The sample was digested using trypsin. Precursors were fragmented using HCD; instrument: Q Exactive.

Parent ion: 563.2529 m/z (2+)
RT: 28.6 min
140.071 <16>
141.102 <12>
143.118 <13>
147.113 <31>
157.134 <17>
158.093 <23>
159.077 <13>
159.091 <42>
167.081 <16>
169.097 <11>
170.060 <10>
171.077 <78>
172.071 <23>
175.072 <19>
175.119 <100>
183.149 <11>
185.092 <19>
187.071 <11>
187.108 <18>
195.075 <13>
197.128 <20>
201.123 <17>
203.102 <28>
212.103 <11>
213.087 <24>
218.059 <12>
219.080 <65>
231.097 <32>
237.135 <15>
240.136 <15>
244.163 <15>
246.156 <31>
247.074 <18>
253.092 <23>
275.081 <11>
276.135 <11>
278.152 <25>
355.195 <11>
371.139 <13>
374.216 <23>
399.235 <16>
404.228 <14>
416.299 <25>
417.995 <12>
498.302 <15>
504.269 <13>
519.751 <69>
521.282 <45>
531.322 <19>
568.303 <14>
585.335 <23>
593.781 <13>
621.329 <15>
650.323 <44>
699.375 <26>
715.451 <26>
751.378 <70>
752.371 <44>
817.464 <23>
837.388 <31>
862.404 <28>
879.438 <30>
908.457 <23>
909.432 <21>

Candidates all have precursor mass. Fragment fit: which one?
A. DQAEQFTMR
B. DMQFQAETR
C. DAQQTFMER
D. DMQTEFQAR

D

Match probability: 99%
Peak labels: 158.093 y1-NH3, 175.119 y1, 219.080 a2, 246.156 y2, 247.074 b2, 374.216 y3, 521.282 y4, 650.323 y5, 751.378 y6, 862.404 y7-NH3, 879.438 y7